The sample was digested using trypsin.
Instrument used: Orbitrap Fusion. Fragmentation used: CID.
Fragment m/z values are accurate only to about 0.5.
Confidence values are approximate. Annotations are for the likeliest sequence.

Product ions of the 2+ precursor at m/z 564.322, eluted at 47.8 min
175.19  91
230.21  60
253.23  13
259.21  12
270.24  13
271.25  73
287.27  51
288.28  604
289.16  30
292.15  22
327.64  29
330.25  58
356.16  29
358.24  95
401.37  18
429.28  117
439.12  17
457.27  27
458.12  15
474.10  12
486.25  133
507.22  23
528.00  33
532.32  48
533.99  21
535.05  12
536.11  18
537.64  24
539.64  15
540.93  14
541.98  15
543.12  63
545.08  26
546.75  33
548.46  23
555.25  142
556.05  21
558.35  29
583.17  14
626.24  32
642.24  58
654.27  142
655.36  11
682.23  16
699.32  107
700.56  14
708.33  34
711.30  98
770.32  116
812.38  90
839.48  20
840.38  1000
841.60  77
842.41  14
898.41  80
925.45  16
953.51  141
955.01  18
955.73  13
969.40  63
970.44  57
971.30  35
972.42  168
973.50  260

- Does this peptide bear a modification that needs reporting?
  Yes. Reportable: a TMT 6/10/11-plex tag on the N-terminus.

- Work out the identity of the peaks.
  b8 840.38 | y2 288.28 | p-H2O^2 555.25 | b6 654.27 | b9 953.51 | b4 486.25 | b3 429.28 | y8 770.32 | y7 699.32 | b7 711.30 | b2 358.24 | y1 175.19 | a8 812.38 | y2-NH3 271.25 | y6 642.24 | a2 330.25 | b1 287.27 | y4-NH3 457.27 | b6 M+1 655.36

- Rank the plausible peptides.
  [TMT6plex]-GAAGPAGELR
Chance of being right: 99%